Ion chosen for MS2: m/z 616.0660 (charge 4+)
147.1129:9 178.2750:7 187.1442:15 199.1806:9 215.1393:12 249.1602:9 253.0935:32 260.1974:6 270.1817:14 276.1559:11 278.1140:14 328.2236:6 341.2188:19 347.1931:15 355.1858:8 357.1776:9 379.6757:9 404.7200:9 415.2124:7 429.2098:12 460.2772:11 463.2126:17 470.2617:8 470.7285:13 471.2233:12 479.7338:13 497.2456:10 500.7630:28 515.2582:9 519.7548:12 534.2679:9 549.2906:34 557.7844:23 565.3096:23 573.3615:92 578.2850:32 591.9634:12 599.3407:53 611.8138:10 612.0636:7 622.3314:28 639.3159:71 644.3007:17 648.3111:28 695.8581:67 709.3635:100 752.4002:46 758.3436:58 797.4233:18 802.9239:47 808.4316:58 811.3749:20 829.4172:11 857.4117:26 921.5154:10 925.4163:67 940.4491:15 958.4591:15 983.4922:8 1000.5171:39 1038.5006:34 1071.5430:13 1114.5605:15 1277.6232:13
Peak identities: 639.3159 [y11²⁺] | 695.8581 [y12²⁺] | 758.3436 [b6] | 802.9239 [y14²⁺] | 752.4002 [y13²⁺] | 1000.5171 [y9] | 500.7630 [y9²⁺] | 857.4117 [b7] | 557.7844 [y10²⁺] | 644.3007 [b5] | 958.4591 [b8] | 187.1442 [int(TL-CO)] | 1114.5605 [y10] | 940.4491 [b8-H2O] | 278.1140 [int(YN)] | 479.7338 [b8²⁺] | 470.7285 [b8-H2O²⁺] | 1277.6232 [y11] | 1071.5430 [b9] | 471.2233 [b8-NH3²⁺] | 429.2098 [b7²⁺] | 215.1393 [int(TL)] | 829.4172 [a7] | 497.2456 [b4-H2O] | 611.8138 [precursor-NH3⁴⁺] | 379.6757 [b6²⁺] | 515.2582 [b4] | 147.1129 [y1] | 983.4922 [y9-NH3] | 612.0636 [precursor-NH3⁴⁺+i] | 328.2236 [int(TLI)]
Assignment: ERTQENVTLIYNPSDRGINNK
Match confidence: 0.99
Alternative assignments: nothing close
Modified residues: none | Molecular formula: C103H169N33O37 | Calculated mass: 2460.2357 Da | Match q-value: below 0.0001
Likely interfering peptide: DHPALNYNIVSGPPSHK, charge 3, m/z 615.98; its peaks: 253.0935 [b2] | 534.2679 [b5] | 565.3096 [y5] | 622.3314 [y6] | 648.3111 [b6] | 709.3635 [y7] | 808.4316 [y8] | 811.3749 [b7] | 921.5154 [y9] | 925.4163 [b8] | 1038.5006 [b9]

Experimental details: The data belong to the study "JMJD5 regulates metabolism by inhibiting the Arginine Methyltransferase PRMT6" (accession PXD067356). Species listed for the study: Homo sapiens and Mus musculus. The study asks how the dioxygenase JMJD5 acts on its targets and identifies arginine hydroxylation of ISY1, which then inhibits PRMT6. These runs analyse ISY1 in the presence of wild-type or catalytically dead JMJD5, in triplicate, presumably to detect the JMJD5-dependent hydroxylation. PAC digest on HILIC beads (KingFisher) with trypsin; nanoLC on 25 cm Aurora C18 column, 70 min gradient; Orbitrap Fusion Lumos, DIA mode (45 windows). Proteins were proteolysed with trypsin. Acquired on Orbitrap Fusion Lumos with HCD.